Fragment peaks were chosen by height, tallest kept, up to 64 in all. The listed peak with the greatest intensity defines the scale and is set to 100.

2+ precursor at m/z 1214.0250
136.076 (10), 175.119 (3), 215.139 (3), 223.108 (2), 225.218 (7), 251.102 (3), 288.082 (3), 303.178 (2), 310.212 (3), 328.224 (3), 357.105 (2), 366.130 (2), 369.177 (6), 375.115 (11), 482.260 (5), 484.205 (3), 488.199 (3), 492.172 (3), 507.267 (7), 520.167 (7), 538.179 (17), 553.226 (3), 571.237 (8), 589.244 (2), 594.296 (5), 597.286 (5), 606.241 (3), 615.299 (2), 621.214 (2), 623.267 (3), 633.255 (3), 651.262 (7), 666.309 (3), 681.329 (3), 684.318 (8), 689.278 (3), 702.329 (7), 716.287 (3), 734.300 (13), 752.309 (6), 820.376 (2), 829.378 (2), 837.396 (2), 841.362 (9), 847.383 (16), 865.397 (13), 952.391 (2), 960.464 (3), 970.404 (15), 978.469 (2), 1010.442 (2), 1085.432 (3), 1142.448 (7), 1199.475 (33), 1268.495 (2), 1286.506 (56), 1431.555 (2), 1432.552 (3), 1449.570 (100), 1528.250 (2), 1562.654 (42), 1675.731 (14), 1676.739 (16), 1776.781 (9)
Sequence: YSDGDLTLIYSGGDEC(cam)SSGFQR - secure
Error: +0.9 ppm | Matched intensity: 85% | Protein: Cation-independent mannose-6-phosphate receptor (Igf2r, Q07113) | Organism: Mus musculus
Annotation: y13 = 1449.570, y12 = 1286.506, y14 = 1562.654, y11 = 1199.475, b5 = 538.179, y15 13C = 1676.739, b8-H2O = 847.383, y8 = 970.404, y15 = 1675.731, b8 = 865.397, b7-H2O = 734.300, internal SDGD = 375.115, Y immonium = 136.076, y16 = 1776.781, y7 = 841.362, y10 = 1142.448, y4 = 507.267, b5-H2O = 520.167, b6 = 651.262, b7 = 752.309, y5 = 594.296, y1 = 175.119, b9-H2O = 960.464, y6 = 681.329, internal DGD = 288.082, y13-H2O^2 = 716.287, b2 = 251.102, y13-NH3 = 1432.552, y9 = 1085.432, b6-H2O = 633.255, internal LTL = 328.224, internal LTL-H2O = 310.212, internal LT = 215.139, a6 = 623.267, y2 = 303.178, y13-H2O = 1431.555, y8-H2O = 952.391, b3 = 366.130, b9 = 978.469, a8 = 837.396, a2 = 223.108, y12-H2O = 1268.495

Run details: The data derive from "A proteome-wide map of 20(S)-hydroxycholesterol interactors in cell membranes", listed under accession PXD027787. Species: Mus musculus. Sample conditions: strain: NIH3T3; material: cell lysate; extract: biotinylated 20(S)-hydroxycholesterol probe pulldown. Proteolysis: trypsin. Dissociation method: HCD.